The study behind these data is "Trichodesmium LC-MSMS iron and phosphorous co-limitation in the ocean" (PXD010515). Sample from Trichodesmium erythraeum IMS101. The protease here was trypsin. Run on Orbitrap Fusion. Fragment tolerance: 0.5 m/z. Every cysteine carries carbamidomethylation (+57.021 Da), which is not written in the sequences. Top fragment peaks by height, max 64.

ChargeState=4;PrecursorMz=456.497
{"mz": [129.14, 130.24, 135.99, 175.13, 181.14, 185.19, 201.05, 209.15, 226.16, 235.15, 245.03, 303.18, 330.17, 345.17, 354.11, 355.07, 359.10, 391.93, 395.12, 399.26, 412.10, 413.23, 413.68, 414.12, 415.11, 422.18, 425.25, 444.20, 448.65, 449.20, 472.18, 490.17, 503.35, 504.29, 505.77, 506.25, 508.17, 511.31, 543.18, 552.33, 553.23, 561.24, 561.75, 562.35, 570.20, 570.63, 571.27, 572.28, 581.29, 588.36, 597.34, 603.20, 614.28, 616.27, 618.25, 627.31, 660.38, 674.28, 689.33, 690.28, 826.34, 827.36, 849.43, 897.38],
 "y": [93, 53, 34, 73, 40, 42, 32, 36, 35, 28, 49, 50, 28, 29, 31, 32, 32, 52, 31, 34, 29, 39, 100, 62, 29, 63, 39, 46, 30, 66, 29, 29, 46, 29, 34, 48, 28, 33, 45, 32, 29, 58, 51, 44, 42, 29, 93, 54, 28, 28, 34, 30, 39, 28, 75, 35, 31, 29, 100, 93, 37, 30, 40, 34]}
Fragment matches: 689.33 [y6], 571.27 [b5], 618.25 [y5], 175.13 [y1], 449.20 [y8++], 303.18 [y2], 506.25 [y9++], 503.35 [y4], 570.20 [y10++], 826.34 [y7], 627.31 [y11++], 897.38 [y8], 345.17 [y6++], 490.17 [b9-H2O++]
Assignment: KIEAEIEIAHADAEKR - very strong
Formula: C78H131N23O27
Calculated monoisotopic mass: 1821.9585 Da
Residues the ladder does not order: K1-E5, A13-E14